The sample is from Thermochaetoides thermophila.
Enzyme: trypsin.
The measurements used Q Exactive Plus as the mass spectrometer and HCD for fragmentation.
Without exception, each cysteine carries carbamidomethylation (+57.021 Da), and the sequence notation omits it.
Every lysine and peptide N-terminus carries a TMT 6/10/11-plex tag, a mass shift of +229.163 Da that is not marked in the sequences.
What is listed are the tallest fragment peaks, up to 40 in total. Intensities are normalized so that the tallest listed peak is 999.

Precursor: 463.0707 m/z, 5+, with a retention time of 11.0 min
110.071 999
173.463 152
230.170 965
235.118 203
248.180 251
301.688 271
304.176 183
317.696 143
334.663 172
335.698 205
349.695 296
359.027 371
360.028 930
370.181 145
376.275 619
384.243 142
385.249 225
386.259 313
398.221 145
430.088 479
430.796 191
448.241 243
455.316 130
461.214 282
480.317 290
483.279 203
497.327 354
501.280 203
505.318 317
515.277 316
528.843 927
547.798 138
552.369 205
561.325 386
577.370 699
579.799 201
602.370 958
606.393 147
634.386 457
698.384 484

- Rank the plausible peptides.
  M(+15.99)ALHPPHEPPKPEK - 99%

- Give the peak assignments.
  immonium H	110.071
intact tag	230.170
y3	602.370
y5 2+	528.843
y6 2+	577.370
y1	376.275
b4	698.384
b4-CH4SO	634.386
b3	561.325
b3-CH4SO	497.327
y2	505.318
b7 2+	515.277
b4 2+	349.695
y4 2+	480.317
internal-PPHE	461.214
y3 2+	301.688
b2	448.241
y6 3+	385.249
internal-PPK	552.369
internal-HP	235.118
b8 2+	579.799
b5 2+	398.221
b2-CH4SO	384.243
internal-PK	455.316

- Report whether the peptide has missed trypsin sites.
  Count: 0.